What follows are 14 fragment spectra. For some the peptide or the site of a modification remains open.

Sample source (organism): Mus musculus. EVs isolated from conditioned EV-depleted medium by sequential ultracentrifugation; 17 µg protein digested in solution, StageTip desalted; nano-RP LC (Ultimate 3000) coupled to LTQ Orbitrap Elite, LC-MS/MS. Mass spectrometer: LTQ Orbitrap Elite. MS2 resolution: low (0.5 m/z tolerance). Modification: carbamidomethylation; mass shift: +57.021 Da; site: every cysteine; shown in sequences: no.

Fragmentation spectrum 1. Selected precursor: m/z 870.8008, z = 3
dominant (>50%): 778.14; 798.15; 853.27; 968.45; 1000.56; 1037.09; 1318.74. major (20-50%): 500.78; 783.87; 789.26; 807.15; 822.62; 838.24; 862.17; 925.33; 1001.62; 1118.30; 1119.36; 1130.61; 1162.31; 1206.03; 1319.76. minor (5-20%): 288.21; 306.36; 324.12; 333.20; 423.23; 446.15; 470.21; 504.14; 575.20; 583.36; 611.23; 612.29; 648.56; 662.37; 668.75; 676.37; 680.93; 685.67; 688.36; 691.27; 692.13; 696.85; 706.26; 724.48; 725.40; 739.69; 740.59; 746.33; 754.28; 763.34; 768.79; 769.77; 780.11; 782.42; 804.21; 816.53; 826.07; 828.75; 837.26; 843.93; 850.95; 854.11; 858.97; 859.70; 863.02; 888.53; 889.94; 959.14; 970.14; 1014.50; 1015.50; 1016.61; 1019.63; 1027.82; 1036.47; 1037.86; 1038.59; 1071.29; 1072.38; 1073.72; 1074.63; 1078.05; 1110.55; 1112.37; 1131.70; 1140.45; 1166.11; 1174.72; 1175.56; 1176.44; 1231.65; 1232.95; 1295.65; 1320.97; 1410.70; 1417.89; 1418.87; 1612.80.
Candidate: [+42.0106]-KIPEAIPPKPES[+79.9663]PPLEVPEVPPK [low, 50%]; else K[+42.0106]IPEAIPPKPES[+79.9663]PPLEVPEVPPK [very low, 5%]
Too few site-determining ions to place the modification firmly.
Peak labels for the leading candidate: y(3)-NH3 (324.12), y(4)-NH3 (423.23), b(13) 2+ (754.28), y(14) 2+ (798.15), precursor-H3PO4 3+ (838.24), b(15) 2+ (858.97), y(15) 2+ (862.17), b(8) (888.53), y(17) 2+ (959.14), b(9) (1016.61), b(19)-H3PO4 2+ (1037.09), b(22) 2+ (1232.95)

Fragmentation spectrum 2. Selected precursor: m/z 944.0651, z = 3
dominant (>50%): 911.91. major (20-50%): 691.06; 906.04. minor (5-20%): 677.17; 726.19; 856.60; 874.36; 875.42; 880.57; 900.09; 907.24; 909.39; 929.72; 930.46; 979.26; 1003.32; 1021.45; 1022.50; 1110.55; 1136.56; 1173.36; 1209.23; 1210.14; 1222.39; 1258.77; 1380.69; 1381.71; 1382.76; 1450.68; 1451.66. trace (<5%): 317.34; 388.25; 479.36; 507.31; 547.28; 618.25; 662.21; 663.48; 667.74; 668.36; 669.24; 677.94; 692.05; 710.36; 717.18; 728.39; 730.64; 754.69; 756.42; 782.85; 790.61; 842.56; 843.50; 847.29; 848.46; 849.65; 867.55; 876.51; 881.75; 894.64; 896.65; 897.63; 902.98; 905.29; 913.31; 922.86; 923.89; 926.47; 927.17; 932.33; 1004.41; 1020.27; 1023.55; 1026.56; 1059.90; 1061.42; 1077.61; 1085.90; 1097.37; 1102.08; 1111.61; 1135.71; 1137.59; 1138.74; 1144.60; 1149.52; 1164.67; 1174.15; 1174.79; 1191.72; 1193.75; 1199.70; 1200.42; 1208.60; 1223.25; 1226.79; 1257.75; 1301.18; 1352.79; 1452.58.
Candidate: MGQAGS[+79.9663]TISNSHAQPFDFPDDSQNAK [low, 55%]; else MGQAGST[+79.9663]ISNSHAQPFDFPDDSQNAK [very low, 35%]; else MGQAGSTISNS[+79.9663]HAQPFDFPDDSQNAK [very low, 5%]
Too few site-determining ions to place the modification firmly.
Taxon: Mus musculus
Peak labels for the leading candidate: b(4) (388.25), y(5) (547.28), b(14)-H3PO4 2+ (677.17), y(12) 2+ (691.06), b(14) 2+ (726.19), b(8)-H3PO4 (728.39), b(17)-H3PO4 2+ (856.60), y(8) (874.36), y(8) isotope (875.42), y(18) 2+ (1003.32), y(9) (1021.45), y(9) isotope (1022.50), y(10) (1136.56), y(21)-H3PO4 2+ (1144.60), y(22)-H3PO4 2+ (1173.36), y(21) 2+ (1193.75), y(23)-H3PO4 2+ (1208.60), y(22) 2+ (1222.39), y(23) 2+ (1257.75), y(25)-H3PO4 2+ (1301.18), y(12) (1380.69), b(14) (1450.68), b(14) isotope (1451.66)

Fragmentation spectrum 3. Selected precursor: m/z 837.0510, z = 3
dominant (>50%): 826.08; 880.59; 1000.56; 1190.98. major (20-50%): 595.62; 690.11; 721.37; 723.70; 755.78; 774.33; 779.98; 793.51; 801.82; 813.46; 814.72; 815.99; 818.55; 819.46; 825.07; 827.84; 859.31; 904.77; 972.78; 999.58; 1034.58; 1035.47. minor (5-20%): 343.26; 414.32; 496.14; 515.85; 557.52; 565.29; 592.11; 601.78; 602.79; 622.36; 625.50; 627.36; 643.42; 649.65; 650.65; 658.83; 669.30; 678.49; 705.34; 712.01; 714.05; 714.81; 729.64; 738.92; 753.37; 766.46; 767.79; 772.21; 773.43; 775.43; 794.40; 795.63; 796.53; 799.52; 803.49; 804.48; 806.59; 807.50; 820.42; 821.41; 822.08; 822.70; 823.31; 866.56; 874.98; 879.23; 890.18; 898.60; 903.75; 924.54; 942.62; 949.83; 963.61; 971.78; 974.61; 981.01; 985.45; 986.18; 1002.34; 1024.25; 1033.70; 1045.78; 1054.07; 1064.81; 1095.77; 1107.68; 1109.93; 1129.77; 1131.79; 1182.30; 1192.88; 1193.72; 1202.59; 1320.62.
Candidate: no reliable match

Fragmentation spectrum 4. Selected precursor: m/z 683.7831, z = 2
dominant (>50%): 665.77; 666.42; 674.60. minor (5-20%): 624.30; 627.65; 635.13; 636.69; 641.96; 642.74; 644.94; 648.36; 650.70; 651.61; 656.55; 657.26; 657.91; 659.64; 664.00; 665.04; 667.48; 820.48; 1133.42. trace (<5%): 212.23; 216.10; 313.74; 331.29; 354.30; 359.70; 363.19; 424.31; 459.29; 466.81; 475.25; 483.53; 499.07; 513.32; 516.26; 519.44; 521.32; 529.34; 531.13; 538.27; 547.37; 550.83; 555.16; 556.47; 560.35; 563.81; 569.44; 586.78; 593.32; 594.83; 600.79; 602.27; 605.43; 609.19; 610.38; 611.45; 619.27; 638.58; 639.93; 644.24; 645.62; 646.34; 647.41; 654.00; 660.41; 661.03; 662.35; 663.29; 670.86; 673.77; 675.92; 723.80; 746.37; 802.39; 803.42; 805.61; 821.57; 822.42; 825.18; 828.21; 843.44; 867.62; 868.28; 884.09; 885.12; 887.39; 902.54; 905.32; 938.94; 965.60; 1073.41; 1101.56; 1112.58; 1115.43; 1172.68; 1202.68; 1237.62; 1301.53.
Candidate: S[+79.9663]KWGS[+79.9663]RPSSSK [very low, 25%]; else SKWGSRPS[+79.9663]S[+79.9663]SK [very low, 20%]; else SKWGSRPS[+79.9663]SS[+79.9663]K [very low, 20%]; else SKWGSRPSS[+79.9663]S[+79.9663]K [very low, 15%]
Too few site-determining ions to place the modification firmly.
Peak labels for the leading candidate: y(6) 2+ (331.29), y(6)-NH3 (644.24), precursor-H2O 2+ (674.60), y(10)-H3PO4 (1101.56), b(9)-H2O (1115.43), b(9) (1133.42)

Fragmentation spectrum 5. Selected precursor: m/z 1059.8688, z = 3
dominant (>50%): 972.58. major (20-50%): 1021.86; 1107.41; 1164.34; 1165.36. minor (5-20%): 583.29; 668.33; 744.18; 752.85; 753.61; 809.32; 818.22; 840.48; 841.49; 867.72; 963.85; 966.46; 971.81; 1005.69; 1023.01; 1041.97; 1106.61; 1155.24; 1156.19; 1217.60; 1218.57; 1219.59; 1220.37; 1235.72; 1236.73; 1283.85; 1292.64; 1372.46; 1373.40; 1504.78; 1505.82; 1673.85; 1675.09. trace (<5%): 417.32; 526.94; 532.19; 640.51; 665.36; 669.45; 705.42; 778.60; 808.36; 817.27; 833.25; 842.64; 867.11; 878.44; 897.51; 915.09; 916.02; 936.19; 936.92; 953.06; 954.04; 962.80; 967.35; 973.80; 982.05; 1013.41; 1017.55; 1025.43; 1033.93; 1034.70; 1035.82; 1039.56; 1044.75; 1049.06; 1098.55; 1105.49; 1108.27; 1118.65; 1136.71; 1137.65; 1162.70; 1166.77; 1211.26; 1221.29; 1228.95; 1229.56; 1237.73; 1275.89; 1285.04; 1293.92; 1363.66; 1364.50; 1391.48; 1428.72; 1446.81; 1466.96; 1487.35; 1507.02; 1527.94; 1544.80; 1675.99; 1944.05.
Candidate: not identified

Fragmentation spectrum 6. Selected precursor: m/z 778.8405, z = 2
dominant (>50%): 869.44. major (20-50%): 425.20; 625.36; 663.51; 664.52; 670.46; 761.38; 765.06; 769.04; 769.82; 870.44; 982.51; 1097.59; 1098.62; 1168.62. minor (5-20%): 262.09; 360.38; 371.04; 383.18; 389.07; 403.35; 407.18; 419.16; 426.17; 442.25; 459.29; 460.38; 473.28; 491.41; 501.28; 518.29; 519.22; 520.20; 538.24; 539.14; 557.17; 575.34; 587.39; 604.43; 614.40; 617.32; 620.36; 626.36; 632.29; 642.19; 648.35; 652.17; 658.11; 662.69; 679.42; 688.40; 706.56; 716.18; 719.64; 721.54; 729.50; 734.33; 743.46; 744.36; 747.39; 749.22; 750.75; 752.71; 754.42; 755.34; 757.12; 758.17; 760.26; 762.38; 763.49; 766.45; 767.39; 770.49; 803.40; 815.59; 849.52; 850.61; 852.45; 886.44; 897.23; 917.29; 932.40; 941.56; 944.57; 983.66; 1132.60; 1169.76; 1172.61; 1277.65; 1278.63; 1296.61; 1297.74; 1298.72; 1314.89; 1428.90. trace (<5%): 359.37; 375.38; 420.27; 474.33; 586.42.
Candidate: none found

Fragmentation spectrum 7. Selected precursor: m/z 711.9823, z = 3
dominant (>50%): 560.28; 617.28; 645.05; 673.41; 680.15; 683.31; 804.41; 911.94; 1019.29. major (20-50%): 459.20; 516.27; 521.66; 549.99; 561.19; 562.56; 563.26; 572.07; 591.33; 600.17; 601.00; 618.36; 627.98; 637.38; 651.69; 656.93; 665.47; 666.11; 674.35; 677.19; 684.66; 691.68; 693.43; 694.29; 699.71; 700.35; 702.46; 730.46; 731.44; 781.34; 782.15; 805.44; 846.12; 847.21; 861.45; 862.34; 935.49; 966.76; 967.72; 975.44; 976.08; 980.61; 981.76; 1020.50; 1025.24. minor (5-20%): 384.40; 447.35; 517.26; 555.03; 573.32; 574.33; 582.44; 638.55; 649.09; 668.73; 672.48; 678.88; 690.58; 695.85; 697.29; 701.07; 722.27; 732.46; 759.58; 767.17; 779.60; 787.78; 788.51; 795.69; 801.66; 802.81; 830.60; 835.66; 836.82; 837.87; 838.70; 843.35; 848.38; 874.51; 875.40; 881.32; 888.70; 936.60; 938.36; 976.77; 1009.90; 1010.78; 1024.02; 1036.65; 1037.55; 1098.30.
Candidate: none found

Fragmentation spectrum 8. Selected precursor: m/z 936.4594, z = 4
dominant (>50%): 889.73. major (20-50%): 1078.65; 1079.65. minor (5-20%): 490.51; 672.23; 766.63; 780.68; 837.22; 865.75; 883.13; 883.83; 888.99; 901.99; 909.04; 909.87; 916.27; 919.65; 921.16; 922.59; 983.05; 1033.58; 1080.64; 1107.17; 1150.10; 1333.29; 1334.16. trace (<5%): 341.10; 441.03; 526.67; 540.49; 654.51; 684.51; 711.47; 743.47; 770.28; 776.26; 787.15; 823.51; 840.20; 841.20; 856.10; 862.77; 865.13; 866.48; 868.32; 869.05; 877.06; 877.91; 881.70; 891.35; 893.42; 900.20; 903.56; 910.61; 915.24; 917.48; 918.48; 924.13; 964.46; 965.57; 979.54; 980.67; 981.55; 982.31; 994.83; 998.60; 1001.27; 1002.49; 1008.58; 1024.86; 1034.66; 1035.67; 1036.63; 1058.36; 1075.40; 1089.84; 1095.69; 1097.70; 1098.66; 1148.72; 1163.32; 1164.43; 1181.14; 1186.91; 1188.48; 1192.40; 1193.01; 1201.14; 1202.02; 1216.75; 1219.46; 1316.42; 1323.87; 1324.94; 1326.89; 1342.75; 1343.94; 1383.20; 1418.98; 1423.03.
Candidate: unknown

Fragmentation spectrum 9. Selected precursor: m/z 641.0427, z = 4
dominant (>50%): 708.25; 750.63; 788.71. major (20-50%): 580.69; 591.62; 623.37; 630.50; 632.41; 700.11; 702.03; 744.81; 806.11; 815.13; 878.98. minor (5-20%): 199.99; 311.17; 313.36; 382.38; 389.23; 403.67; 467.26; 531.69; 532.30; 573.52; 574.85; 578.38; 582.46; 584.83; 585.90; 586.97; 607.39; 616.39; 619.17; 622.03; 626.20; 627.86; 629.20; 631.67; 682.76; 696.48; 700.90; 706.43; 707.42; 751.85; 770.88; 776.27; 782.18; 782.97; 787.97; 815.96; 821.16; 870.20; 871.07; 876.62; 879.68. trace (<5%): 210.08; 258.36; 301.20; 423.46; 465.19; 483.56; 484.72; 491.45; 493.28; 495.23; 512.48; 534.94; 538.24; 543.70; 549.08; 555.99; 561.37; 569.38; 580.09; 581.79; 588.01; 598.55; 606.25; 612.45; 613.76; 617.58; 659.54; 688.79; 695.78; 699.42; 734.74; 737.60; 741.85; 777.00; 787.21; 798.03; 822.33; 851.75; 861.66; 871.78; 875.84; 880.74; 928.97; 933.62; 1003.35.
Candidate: LT[+79.9663]TRAVT[+79.9663]ASVVDWVTTTT[+79.9663]DRK [very low, 10%]; else LTT[+79.9663]RAVT[+79.9663]ASVVDWVTTTT[+79.9663]DRK [very low, 5%]; else LT[+79.9663]TRAVT[+79.9663]ASVVDWVTTT[+79.9663]TDRK [very low, 5%]; else LT[+79.9663]TRAVT[+79.9663]ASVVDWVTT[+79.9663]TTDRK [very low, 5%]
Too few site-determining ions to place the modification firmly.
Peak labels for the leading candidate: b(10) 2+ (580.69), b(5) (623.37), b(11) 2+ (630.50), y(5) (700.11), y(12) 2+ or y(19)-H2O 3+ (750.63), b(20) 3+ (806.11)

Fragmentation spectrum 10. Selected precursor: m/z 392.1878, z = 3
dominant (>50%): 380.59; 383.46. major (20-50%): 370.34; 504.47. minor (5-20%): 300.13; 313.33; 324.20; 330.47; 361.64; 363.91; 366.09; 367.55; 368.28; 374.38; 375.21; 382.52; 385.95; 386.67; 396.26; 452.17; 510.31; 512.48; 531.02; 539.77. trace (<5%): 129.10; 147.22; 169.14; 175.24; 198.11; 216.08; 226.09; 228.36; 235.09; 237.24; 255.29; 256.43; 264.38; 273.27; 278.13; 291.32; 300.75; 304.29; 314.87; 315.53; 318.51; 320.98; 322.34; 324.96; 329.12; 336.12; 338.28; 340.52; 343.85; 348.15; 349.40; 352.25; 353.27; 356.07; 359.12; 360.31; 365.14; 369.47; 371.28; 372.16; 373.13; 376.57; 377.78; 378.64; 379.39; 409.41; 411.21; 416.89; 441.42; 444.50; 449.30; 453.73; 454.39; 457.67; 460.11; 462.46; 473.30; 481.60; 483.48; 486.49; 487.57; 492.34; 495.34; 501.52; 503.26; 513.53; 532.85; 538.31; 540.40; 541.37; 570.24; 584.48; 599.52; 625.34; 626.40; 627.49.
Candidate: S[+79.9663]SKELDFLR [low, 45%]; else SS[+79.9663]KELDFLR [very low, 20%]
Too few site-determining ions to place the modification firmly.
Peak labels for the leading candidate: y(1) (175.24), b(5) 2+ (313.33), b(6)-H2O 2+ (361.64), b(3)-NH3 (366.09), b(6) 2+ (370.34), y(8) 2+ (504.47), b(5) (625.34), b(5) isotope (626.40)

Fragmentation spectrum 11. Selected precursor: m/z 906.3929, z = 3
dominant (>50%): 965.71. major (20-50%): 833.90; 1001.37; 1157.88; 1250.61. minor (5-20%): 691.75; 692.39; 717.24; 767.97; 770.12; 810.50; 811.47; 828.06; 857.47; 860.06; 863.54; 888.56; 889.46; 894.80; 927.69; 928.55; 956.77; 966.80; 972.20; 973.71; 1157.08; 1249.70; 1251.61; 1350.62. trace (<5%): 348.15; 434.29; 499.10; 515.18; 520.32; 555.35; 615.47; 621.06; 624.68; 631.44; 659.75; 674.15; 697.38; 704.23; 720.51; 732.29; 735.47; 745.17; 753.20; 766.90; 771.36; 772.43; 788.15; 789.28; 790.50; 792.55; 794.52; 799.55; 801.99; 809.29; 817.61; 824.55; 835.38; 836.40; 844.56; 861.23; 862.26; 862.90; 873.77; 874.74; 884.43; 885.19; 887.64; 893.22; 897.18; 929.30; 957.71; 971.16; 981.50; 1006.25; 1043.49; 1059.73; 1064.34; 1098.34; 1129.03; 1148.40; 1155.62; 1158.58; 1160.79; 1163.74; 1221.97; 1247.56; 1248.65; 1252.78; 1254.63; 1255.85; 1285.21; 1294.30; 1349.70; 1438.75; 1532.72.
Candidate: unidentified

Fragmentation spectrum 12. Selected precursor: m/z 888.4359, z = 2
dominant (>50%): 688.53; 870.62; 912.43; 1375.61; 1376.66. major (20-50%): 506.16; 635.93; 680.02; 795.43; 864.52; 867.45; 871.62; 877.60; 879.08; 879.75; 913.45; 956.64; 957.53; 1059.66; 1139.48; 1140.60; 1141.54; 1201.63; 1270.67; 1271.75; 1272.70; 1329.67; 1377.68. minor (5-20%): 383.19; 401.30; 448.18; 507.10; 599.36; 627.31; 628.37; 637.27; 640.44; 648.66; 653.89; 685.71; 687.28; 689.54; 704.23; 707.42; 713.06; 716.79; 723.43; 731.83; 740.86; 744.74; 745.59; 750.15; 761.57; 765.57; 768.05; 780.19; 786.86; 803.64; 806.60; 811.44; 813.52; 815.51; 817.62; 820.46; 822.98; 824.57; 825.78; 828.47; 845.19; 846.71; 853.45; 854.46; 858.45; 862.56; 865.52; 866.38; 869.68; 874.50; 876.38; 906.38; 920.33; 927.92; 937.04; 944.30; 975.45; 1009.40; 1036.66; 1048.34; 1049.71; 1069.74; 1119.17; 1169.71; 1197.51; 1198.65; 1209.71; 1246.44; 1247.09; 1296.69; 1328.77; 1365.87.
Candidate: no confident match

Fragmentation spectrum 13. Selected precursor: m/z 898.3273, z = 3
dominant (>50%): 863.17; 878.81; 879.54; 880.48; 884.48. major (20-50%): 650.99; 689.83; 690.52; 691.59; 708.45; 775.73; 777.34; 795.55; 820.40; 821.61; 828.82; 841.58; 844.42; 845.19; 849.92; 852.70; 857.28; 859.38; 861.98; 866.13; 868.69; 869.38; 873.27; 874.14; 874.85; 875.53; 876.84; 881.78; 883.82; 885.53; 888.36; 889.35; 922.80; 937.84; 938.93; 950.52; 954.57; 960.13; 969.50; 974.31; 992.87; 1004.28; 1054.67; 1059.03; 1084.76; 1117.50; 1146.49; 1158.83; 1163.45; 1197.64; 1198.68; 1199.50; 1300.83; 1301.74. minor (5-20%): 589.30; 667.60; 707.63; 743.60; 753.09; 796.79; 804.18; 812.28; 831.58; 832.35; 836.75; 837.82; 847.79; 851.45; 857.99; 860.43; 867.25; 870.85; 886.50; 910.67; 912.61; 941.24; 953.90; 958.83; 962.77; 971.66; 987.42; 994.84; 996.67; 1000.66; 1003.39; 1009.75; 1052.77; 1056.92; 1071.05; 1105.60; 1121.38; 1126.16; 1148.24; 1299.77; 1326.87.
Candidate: none found

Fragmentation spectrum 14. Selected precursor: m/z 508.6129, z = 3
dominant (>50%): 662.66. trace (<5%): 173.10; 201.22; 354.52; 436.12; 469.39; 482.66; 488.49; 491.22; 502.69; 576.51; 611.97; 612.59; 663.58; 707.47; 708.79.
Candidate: none found